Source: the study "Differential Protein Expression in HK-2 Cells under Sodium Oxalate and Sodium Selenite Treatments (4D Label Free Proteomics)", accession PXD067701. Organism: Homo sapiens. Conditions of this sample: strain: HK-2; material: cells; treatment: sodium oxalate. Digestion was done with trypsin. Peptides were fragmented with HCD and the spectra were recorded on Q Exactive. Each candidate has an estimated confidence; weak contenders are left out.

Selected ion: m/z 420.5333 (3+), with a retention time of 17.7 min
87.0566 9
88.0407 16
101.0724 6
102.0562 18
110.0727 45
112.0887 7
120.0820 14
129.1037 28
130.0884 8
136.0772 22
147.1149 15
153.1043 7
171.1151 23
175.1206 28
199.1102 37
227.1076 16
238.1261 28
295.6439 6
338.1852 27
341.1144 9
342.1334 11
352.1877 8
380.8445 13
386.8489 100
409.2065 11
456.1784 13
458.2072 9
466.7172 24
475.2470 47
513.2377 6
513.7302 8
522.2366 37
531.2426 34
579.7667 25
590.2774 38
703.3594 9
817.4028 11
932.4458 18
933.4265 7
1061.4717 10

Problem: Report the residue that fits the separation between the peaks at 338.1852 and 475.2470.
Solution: With a residue mass of 137.0589, histidine (H) matches the gap of 137.0618.

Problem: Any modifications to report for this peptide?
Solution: Negative.

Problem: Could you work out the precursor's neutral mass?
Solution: First m/z − 1.00728, then × 3: 1258.578 Da.

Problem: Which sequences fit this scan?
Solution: TPEDNLDHYR
Estimated confidence: secure, 99%

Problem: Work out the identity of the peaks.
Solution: 87.0566 is imm N; 88.0407 is imm D; 102.0562 is imm E; 110.0727 is imm H; 112.0887 is imm R-NH3; 136.0772 is imm Y; 171.1151 is a2+; 175.1206 is y1+; 199.1102 is b2+; 238.1261 is y3++; 295.6439 is y4++; 338.1852 is y2+; 342.1334 is int PED; 352.1877 is y5++; 386.8489 is y9+++; 409.2065 is y6++; 456.1784 is int PEDN; 458.2072 is y7-NH3++; 466.7172 is y7++; 475.2470 is y3+; 522.2366 is y8-H2O++; 531.2426 is y8++; 579.7667 is y9++; 590.2774 is y4+; 703.3594 is y5+; 817.4028 is y6+; 932.4458 is y7+; 1061.4717 is y8+